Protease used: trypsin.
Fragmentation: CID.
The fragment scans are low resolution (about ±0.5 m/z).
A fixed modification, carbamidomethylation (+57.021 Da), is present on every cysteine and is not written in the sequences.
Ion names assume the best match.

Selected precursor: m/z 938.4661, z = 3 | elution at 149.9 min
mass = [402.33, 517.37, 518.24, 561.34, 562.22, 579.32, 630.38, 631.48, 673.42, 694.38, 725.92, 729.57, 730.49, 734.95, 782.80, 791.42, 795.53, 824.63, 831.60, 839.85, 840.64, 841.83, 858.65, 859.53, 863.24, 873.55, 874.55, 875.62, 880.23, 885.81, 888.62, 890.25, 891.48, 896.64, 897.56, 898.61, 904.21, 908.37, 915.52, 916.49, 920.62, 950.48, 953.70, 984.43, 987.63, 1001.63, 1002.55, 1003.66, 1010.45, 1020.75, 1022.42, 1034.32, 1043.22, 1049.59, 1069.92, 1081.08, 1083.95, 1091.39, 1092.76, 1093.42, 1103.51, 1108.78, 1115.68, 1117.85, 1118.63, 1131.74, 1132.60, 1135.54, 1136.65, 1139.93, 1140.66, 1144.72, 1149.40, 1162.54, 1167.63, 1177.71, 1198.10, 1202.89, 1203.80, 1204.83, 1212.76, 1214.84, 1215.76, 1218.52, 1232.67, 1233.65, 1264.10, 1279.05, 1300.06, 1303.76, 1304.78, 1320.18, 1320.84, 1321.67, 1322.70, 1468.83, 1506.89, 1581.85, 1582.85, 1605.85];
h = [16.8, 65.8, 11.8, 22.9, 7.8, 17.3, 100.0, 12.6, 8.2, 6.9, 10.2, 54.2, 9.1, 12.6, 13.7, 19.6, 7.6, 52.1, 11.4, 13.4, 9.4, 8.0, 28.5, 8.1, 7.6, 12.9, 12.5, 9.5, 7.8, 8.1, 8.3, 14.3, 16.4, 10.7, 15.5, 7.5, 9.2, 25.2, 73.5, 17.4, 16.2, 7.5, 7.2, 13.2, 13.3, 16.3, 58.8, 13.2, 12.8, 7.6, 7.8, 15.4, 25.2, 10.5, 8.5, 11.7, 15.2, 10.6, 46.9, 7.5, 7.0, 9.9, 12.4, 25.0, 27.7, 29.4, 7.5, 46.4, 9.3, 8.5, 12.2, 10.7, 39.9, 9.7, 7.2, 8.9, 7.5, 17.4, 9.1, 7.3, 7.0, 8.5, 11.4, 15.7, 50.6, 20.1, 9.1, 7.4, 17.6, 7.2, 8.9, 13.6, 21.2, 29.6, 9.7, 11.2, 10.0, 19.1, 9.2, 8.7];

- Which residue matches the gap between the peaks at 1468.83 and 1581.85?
  Taking the difference yields 113.02, in agreement with leucine or isoleucine (L/I), residue mass 113.08.

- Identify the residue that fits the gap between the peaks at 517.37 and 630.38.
  The observed gap, 113.01, agrees with the residue mass of leucine or isoleucine (L/I), 113.08.

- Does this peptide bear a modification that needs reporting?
  None.

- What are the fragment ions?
  m/z 402.33: y3 +NLR
m/z 517.37: y4 +D
m/z 630.38: y5 +I
m/z 729.57: y6 +V
m/z 858.65: y7 +E
m/z 915.52: y8 +G
m/z 1002.55: y9 +S
m/z 1131.74: y10 +E
m/z 1232.67: y11 +T
m/z 673.42: y12(2+) +I
m/z 896.64: y16(2+)
m/z 953.70: y17(2+) +N
m/z 1167.63: y21(2+)
m/z 579.32: b5
m/z 694.38: b6 +D
m/z 795.53: b7 +T
m/z 1022.42: b9 +LN
m/z 1135.54: b10 +L
m/z 1321.67: b12 +GE
m/z 1468.83: b13 +F
m/z 734.95: b13(2+)
m/z 1581.85: b14 +I
m/z 791.42: b14(2+)
m/z 1043.22: b19(2+)
m/z 1092.76: b20(2+) +V
m/z 1149.40: b21(2+) +I
m/z 1320.18: b24(2+) +DNL
m/z 561.34: b5-H2O
m/z 891.48: b8-NH3
m/z 1303.76: b12-H2O
m/z 725.92: b13-H2O(2+)
m/z 897.56: y8-H2O or b16-H2O(2+)
m/z 518.24: y4 13C
m/z 631.48: y5 13C
m/z 730.49: y6 13C
m/z 859.53: y7 13C
m/z 916.49: y8 13C
m/z 1003.66: y9 13C
m/z 1132.60: y10 13C
m/z 1136.65: b10 13C
m/z 1233.65: y11 13C
m/z 1322.70: b12 13C
m/z 1582.85: b14 13C

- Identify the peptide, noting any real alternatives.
  #1 TNYTVDTLNLGEFITESGEVIDNLR (prob. 0.99)

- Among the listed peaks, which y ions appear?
  y3, y4, y5, y6, y7, y8, y9, y10, y11, y12, y16, y17 and y21.

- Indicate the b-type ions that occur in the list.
  b5, b6, b7, b9, b10, b12, b13, b14, b19, b20, b21 and b24.